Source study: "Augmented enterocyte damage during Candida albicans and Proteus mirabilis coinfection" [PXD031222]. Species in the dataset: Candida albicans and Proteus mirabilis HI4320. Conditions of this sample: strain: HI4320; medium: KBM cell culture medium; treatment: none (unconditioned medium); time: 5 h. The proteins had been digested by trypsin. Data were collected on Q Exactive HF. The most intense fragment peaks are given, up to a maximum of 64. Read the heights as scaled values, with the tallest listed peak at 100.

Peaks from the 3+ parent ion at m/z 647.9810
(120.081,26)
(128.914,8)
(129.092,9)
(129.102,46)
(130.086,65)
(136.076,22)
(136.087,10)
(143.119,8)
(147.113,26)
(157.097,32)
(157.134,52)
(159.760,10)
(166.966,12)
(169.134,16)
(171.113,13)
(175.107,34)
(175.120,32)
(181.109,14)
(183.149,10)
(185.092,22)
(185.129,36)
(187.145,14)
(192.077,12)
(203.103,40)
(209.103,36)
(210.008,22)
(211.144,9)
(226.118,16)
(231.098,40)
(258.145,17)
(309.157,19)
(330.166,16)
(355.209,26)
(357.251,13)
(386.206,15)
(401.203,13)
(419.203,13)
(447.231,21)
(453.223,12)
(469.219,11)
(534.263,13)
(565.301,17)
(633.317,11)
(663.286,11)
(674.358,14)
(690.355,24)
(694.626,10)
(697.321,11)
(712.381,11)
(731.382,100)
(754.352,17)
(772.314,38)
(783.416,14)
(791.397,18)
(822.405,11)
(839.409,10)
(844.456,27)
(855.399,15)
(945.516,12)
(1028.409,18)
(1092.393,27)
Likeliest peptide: ALMHGDM[+15.9949]PQTIGGGIGQSR 0.70 or ALM[+15.9949]HGDMPQTIGGGIGQSR 0.25
Observed mass: 1940.921 Da
Matched peaks for the first candidate: {"175.120": "y1", "447.231": "y4", "674.358": "y7", "731.382": "y8", "844.456": "y9", "945.516": "y10", "185.129": "b2", "453.223": "b4", "772.314": "b7", "157.134": "a2", "386.206": "int IGQS"}